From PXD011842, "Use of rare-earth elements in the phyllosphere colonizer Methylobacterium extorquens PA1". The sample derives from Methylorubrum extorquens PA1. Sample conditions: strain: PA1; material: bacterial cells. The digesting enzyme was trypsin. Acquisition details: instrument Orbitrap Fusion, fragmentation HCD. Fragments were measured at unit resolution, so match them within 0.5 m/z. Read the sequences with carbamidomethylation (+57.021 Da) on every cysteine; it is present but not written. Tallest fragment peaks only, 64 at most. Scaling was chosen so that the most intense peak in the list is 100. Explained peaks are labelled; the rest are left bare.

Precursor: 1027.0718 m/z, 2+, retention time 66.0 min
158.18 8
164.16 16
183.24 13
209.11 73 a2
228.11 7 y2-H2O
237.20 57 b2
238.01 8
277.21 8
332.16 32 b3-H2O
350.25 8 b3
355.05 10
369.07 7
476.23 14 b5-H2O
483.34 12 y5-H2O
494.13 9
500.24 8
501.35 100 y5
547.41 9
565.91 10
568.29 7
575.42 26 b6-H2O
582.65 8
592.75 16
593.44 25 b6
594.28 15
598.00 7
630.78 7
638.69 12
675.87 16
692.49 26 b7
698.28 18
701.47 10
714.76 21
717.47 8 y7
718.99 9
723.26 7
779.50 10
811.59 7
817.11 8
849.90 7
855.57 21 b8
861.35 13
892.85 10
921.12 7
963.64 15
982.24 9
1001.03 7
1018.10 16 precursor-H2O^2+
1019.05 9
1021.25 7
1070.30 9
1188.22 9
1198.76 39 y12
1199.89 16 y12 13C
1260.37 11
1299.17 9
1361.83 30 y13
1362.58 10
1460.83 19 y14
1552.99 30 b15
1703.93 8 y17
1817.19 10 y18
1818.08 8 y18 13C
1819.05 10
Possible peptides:
* HVIGSVVYPATVLTDPGTVK: good, 90%
Molecular formula: C94H153N23O28
Intensity explained: 58%
Cleavages seen: 7 of 19
Neutral mass: 2052.129 Da
Order not shown by the fragments: H1-V2, G4-V6, P9-L13, T14-D15, P16-K20